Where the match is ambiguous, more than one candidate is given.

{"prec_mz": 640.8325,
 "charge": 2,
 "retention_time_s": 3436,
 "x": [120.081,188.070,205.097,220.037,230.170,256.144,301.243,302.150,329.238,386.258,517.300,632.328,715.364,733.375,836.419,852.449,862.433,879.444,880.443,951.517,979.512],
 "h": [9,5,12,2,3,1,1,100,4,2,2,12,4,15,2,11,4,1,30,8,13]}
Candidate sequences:
1. [TMT6plex]-VGMDTFVPW (near certain, 99%)
Modified residues: a TMT 6/10/11-plex tag on the N-terminus
Elemental formula: C58[13C]4H90N11[15N]O15S
Explained intensity: 95%
Protein's organism: Oceanidesulfovibrio marinus
Interpreted peaks:
ion	m/z
y2	302.150
b6	880.443
b5	733.375
b7	979.512
y1	205.097
b4	632.328
a6	852.449
imm. F	120.081
a7	951.517
b6-18	862.433
b5-18	715.364
b1	329.238
intact tag	230.170
b3	517.300
b2	386.258
a1	301.243

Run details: Source organism: Oceanidesulfovibrio marinus. The sample: run type: fraction series; strain: CS1; material: cells. The digest was prepared with trypsin. Which instrument and fragmentation? Q Exactive Plus and HCD.